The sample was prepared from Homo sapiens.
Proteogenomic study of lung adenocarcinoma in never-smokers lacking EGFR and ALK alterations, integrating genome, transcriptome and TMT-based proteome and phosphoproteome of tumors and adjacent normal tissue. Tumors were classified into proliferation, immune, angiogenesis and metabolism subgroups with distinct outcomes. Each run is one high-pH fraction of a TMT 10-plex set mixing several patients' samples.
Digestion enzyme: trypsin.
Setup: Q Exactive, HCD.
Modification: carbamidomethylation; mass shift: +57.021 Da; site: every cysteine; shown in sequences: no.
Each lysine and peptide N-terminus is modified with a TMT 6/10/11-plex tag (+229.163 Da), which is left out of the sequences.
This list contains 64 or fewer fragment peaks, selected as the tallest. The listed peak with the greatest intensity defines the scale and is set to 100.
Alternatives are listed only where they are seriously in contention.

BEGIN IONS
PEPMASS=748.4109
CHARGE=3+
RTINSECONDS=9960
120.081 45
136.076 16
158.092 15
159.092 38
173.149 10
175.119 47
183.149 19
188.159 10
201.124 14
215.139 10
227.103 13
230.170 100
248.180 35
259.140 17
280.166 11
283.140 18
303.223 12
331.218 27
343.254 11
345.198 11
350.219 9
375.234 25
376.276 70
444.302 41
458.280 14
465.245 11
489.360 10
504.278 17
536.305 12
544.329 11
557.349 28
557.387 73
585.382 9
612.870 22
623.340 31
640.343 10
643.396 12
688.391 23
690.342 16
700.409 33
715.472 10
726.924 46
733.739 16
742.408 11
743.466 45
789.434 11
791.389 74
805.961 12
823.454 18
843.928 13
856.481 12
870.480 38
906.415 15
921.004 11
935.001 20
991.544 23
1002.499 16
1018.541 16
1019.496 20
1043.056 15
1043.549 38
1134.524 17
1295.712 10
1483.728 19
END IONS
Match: TLLWPLRDLDTGEEVTR (almost certain, 99%)
Mods: only the fixed ones
Calculated monoisotopic mass: 2242.2160 Da
Intensity explained: 54%
Bonds covered: 13 of 16
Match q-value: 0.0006
Protein match: Tubulin--tyrosine ligase-like protein 12 (TTLL12, Q14166)
Measured neutral mass: 2242.211 Da
Peptide ends: one end was not made by the enzyme
Matched peaks:
158.09  y1-NH3
159.09  immonium W
175.12  y1
201.12  internal VT
230.17  whole tag
259.14  y2-NH3
303.22  a1
331.22  b1
375.23  y3
444.30  b2
504.28  y4
557.39  b3
612.87  b8²⁺
690.34  y6
715.47  a4
726.92  b10²⁺
742.41  p-H2O³⁺
743.47  b4
791.39  y7
805.96  b12²⁺
843.93  y14²⁺
870.48  b13²⁺
906.42  y8
935.00  b14²⁺
1019.50  y9
1134.52  y10
1483.73  y13-NH3